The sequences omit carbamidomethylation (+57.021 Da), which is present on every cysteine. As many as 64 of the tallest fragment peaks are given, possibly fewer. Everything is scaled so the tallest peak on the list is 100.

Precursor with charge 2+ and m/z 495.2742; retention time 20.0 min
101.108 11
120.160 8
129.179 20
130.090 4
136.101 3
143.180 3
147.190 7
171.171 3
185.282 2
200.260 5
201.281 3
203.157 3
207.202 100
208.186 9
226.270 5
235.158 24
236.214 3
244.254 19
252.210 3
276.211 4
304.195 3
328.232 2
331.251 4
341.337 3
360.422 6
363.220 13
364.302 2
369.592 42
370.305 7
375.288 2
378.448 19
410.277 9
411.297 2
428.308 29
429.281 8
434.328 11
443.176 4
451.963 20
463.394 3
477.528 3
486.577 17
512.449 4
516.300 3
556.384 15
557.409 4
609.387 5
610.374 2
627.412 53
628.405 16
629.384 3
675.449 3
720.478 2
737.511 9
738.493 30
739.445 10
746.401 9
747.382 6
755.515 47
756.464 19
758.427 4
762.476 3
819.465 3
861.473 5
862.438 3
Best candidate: SFQAKPSPK, 60%
Fragment ions:
  101.108 imm(K)

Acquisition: The sample: run type: standard. Method used for fragmentation: HCD. The sample consists of synthetic peptides.